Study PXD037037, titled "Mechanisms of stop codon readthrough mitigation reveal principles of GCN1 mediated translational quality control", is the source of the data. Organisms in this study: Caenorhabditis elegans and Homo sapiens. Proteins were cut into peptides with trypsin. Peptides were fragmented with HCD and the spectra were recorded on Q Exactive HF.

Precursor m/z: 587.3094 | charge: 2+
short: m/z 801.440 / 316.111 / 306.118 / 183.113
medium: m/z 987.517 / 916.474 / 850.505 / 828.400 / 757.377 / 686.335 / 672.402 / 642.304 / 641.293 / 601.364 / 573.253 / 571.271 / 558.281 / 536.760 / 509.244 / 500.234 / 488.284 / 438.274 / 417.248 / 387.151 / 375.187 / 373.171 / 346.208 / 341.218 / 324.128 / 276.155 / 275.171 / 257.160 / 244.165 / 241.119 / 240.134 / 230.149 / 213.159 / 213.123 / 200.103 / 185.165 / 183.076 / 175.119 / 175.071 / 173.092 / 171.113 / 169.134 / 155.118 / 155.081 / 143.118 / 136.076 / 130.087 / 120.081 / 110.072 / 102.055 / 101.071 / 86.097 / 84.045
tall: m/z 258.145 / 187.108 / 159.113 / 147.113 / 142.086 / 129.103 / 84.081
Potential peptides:
#1 K[Carboxymethyl]AQEELAAQK (moderate, 75%)
Neutral mass: 1172.604 Da
Peak identities: 84.05 -> immonium E-H2O, 84.08 -> immonium K-NH3, 86.10 -> immonium L/I, 101.07 -> immonium Q, 102.06 -> immonium E, 129.10 -> y1-H2O, 130.09 -> y1-NH3, 147.11 -> y1, 159.11 -> a1, 230.15 -> a2, 240.13 -> b2-H2O, 241.12 -> b2-NH3, 257.16 -> y2-H2O, 258.15 -> b2, 275.17 -> y2, 346.21 -> y3, 387.15 -> int QEE, 417.25 -> y4, 500.23 -> int QEEL, 757.38 -> b6, 916.47 -> y8, 987.52 -> y9